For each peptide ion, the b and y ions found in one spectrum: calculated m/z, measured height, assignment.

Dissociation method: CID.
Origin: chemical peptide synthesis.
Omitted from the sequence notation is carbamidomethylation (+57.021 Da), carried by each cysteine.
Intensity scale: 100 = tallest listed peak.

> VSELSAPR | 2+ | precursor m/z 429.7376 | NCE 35
175.119 <9> = y1; 187.108 <36> = b2;
215.624 <1> = y4++; 272.166 <48> = y5++;
272.172 <48> = y2; 316.150 <34> = b3;
336.687 <18> = y6++; 343.209 <63> = y3;
380.203 <11> = y7++; 516.266 <20> = b5;
543.325 <82> = y5; 587.304 <10> = b6;
672.367 <100> = y6; 684.356 <1> = b7;
759.400 <32> = y7

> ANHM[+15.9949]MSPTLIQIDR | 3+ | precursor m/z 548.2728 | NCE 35
162.077 <1> = b3++; 175.119 <4> = y1;
186.087 <1> = b2; 202.119 <1> = y3++;
266.148 <7> = y4++; 290.146 <13> = y2;
301.115 <1> = b5++; 322.690 <19> = y5++;
323.146 <19> = b3; 344.631 <11> = b6++;
379.232 <9> = y6++; 393.157 <4> = b7++;
403.230 <48> = y3; 429.756 <1> = y7++;
443.681 <15> = b8++; 470.182 <11> = b4;
478.282 <39> = y8++; 500.223 <92> = b9++;
521.798 <8> = y9++; 531.289 <100> = y4;
556.765 <33> = b10++; 587.318 <1> = y10++;
601.222 <4> = b5; 620.794 <54> = b11++;
644.373 <61> = y5; 660.836 <2> = y11++;
677.336 <30> = b12++; 688.254 <26> = b6;
734.850 <5> = b13++; 757.457 <11> = y6;
785.307 <1> = b7; 786.387 <1> = y13++;
858.504 <3> = y7; 886.355 <7> = b8;
955.557 <10> = y8; 999.439 <14> = b9;
1042.589 <1> = y9; 1112.523 <4> = b10;
1240.581 <1> = b11

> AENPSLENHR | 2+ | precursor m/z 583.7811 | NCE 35
175.119 <3> = y1; 201.087 <9> = b2;
312.178 <4> = y2; 315.130 <10> = b3;
412.183 <2> = b4; 426.720 <42> = y7++;
483.741 <100> = y8++; 499.215 <5> = b5;
548.263 <7> = y9++; 555.263 <29> = y4;
612.299 <3> = b6; 668.347 <9> = y5;
741.341 <4> = b7; 755.379 <9> = y6;
852.432 <82> = y7; 855.384 <1> = b8;
966.475 <10> = y8; 992.443 <6> = b9

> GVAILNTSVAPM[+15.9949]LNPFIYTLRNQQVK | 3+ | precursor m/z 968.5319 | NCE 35
341.218 <3> = b4; 374.240 <1> = y3;
386.725 <1> = y6++; 443.267 <1> = y7++;
454.302 <4> = b5; 493.791 <1> = y8++;
502.298 <1> = y4; 568.345 <2> = b6;
575.322 <1> = y9++; 616.341 <1> = y5;
631.864 <1> = y10++; 669.393 <3> = b7;
705.399 <1> = y11++; 753.925 <3> = y12++;
756.425 <3> = b8; 772.442 <1> = y6;
810.946 <3> = y13++; 855.493 <13> = b9;
867.489 <2> = y14++; 885.526 <1> = y7;
926.531 <15> = b10; 941.006 <2> = y15++;
986.574 <1> = y8; 989.533 <100> = y16++;
1023.583 <1> = b11; 1025.051 <92> = y17++;
1074.585 <35> = y18++; 1149.637 <1> = y9;
1170.619 <1> = b12; 1201.649 <1> = b22++;
1225.647 <30> = y21++; 1262.722 <1> = y10;
1265.678 <1> = b23++; 1283.703 <12> = b13;
1329.707 <1> = b24++; 1379.241 <1> = b25++;
1397.746 <1> = b14; 1409.790 <1> = y11;
1423.783 <1> = y25++; 1494.798 <1> = b15;
1506.843 <1> = y12; 1620.886 <1> = y13;
1641.867 <1> = b16; 1733.970 <1> = y14;
1754.951 <1> = b17; 1918.014 <1> = b18;
1978.058 <1> = y16

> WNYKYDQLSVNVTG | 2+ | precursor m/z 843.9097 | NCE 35
276.155 <2> = y3; 301.130 <9> = b2;
390.198 <9> = y4; 464.193 <7> = b3;
489.267 <3> = y5; 556.264 <2> = b8++;
576.299 <15> = y6; 592.288 <7> = b4;
599.780 <3> = b9++; 649.314 <4> = b10++;
689.383 <14> = y7; 693.849 <4> = y12++;
706.336 <34> = b11++; 750.870 <2> = y13++;
755.870 <100> = b12++; 806.394 <60> = b13++;
817.441 <11> = y8; 870.378 <15> = b6;
932.468 <2> = y9; 998.437 <20> = b7;
1095.532 <8> = y10; 1111.521 <54> = b8;
1198.553 <14> = b9; 1223.627 <5> = y11;
1297.621 <50> = b10; 1386.690 <6> = y12;
1411.664 <8> = b11; 1510.733 <4> = b12

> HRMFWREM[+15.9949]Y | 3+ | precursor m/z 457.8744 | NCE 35
147.587 <5> = b2++; 182.081 <18> = y1;
213.108 <5> = b3++; 286.642 <12> = b4++;
294.167 <6> = b2; 307.634 <1> = y4++;
329.117 <9> = y2; 379.681 <7> = b5++;
400.673 <5> = y5++; 425.208 <7> = b3;
457.732 <1> = b6++; 458.159 <1> = y3;
474.208 <1> = y6++; 522.253 <18> = b7++;
539.728 <1> = y7++; 595.771 <100> = b8++;
614.260 <9> = y4; 617.778 <24> = y8++;
758.356 <1> = b5; 800.340 <6> = y5;
914.457 <1> = b6; 947.408 <2> = y6;
1078.448 <1> = y7

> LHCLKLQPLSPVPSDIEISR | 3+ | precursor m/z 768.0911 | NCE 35
251.150 <6> = b2; 262.151 <4> = y2;
309.184 <1> = y5++; 375.235 <5> = y3;
383.226 <4> = b6++; 410.214 <3> = y7++;
411.181 <7> = b3; 447.255 <7> = b7++;
458.740 <18> = y8++; 495.781 <5> = b8++;
504.278 <11> = y4; 508.275 <5> = y9++;
552.323 <43> = b9++; 556.801 <19> = y10++;
595.839 <33> = b10++; 600.317 <14> = y11++;
617.362 <8> = y5; 644.366 <19> = b11++;
652.360 <8> = b5; 656.859 <21> = y12++;
693.900 <100> = b12++; 705.385 <65> = y13++;
732.389 <13> = y6; 742.426 <7> = b13++;
769.415 <1> = y14++; 819.421 <8> = y7;
843.456 <5> = b15++; 893.503 <29> = b7;
916.473 <78> = y8; 946.546 <13> = y17++;
964.519 <5> = b17++; 990.555 <13> = b8;
1015.542 <7> = y9; 1021.061 <6> = b18++;
1095.091 <6> = y19++; 1103.639 <18> = b9;
1112.595 <51> = y10; 1190.671 <12> = b10;
1199.627 <17> = y11; 1312.711 <2> = y12;
1409.763 <2> = y13; 1483.845 <1> = b13